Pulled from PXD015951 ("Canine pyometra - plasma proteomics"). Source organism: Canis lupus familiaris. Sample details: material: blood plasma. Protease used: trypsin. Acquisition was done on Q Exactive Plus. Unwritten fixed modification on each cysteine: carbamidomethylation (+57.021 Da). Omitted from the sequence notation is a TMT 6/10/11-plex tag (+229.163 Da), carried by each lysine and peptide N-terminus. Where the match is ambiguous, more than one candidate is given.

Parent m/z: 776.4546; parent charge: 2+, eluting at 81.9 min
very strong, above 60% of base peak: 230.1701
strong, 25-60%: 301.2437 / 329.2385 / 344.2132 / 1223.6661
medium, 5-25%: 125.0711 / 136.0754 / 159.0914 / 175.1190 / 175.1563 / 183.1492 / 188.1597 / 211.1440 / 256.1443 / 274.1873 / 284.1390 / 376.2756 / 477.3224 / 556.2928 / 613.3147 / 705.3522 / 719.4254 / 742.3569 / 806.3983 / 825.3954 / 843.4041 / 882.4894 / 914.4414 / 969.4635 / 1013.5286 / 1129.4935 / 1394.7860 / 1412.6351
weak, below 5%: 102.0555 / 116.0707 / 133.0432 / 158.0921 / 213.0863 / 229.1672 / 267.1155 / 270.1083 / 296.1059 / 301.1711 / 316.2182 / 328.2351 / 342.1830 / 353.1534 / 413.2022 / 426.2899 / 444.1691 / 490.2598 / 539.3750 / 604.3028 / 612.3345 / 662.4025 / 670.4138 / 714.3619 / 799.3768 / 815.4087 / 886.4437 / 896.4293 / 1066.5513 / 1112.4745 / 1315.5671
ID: VPIMYGGQTK
Estimated probability: 99%
Modifications: only the fixed ones | Calculated monoisotopic mass: 1550.8896 Da | Error: +3.2 ppm | Intensity explained: 46% | Source protein: Joining chain of multimeric IgA and IgM (JCHAIN, A0A8C0Q3V1) | Protein positions: 136-145 | Observed mass: 1550.895 Da | Residues the ladder does not order: G7-Q8
Fragment annotation: 230.1701 intact tag, 329.2385 b_1, 301.2437 a_1, 1223.6661 y_9, 719.4254 y_5, 882.4894 y_6, 376.2756 y_1, 1013.5286 y_7, 136.0754 imm Y, 477.3224 y_2, 539.3750 b_3, 662.4025 y_4, 342.1830 internal-PIM, 670.4138 b_4, 612.3345 y_9++, 426.2899 b_2
Likely interfering peptide: NPDGETAPWCYTTNSEVR [z=3] - 175.1190 y_1, 274.1873 y_2, 490.2598 y_4, 556.2928 b_3, 604.3028 y_5, 613.3147 b_4, 705.3522 y_6, 742.3569 b_5, 806.3983 y_7, 843.4041 b_6, 914.4414 b_7, 969.4635 y_8, 1129.4935 y_9, 1315.5671 y_10